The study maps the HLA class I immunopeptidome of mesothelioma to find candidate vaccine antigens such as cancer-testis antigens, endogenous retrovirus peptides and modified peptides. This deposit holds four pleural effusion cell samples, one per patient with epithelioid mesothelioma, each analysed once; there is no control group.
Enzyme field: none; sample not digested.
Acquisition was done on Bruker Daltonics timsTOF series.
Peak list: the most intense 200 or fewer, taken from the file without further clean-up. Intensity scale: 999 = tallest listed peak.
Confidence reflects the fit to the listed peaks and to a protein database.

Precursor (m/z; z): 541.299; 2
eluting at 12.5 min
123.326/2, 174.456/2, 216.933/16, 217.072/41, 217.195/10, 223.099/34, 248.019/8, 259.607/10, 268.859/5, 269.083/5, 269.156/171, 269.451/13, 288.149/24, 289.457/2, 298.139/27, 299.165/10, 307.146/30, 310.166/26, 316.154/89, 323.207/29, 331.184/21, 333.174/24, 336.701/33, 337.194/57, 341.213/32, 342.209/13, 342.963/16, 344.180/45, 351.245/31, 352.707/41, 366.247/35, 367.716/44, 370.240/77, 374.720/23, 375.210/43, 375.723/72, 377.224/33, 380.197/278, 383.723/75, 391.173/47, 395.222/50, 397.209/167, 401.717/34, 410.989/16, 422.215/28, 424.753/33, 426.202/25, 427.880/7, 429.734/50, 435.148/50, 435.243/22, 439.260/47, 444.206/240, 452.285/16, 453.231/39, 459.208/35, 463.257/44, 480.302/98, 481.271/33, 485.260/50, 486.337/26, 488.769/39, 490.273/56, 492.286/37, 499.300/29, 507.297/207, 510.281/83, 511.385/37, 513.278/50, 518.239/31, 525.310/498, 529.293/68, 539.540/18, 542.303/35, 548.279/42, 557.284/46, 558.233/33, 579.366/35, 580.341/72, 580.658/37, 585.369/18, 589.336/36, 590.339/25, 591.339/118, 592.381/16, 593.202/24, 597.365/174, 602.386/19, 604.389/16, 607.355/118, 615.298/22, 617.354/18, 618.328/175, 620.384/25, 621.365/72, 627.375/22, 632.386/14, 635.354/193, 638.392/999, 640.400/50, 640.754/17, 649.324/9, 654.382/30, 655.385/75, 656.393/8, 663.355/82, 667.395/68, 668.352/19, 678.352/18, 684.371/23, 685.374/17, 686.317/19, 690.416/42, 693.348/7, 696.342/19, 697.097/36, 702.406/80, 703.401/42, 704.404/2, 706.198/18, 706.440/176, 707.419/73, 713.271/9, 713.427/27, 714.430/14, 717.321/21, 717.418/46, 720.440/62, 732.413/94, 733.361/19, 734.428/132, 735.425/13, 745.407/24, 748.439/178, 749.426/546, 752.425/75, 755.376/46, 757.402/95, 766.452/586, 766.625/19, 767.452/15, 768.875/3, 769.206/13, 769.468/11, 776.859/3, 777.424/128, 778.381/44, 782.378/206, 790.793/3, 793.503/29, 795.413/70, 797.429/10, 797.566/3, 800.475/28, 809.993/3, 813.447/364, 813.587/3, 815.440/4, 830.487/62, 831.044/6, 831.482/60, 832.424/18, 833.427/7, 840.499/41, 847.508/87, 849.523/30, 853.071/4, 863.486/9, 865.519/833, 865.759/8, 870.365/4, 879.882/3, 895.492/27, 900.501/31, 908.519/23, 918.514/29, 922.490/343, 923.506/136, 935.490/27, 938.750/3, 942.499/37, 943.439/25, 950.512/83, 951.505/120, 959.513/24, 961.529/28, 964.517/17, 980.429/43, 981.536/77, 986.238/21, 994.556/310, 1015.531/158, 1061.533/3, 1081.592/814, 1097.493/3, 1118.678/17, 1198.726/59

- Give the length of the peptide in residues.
  Peptide length = 9 residues.

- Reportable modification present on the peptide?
  No, nothing to report.

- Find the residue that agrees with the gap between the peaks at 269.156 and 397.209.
  Observed difference: 128.053. Matching residue: glutamine (Q). Residue mass: 128.059.

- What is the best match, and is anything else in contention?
  #1 SEVQLKQHI [firm, 99%]

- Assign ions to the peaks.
  217.072 = b2, 269.156 = y2, 288.149 = a3, 298.139 = b3-H2O, 316.154 = b3, 341.213 = internal VQL, 370.240 = internal QLK, 375.210 = y6-NH3^2+, 380.197 = y3-NH3, 383.723 = y6^2+, 397.209 = y3, 424.753 = y7-NH3^2+, 426.202 = b4-H2O, 444.206 = b4, 488.769 = y8-H2O^2+, 507.297 = y4-H2O, 525.310 = y4, 529.293 = a5, 557.284 = b5, 621.365 = y5-NH3, 638.392 = y5, 667.395 = b6-H2O, 668.352 = b6-NH3, 749.426 = y6-NH3, 766.452 = y6, 767.452 = y6 isotope, 795.413 = b7-H2O, 813.447 = b7, 865.519 = y7, 922.490 = a8, 923.506 = a8 isotope, 950.512 = b8, 994.556 = y8, 1081.592 = parent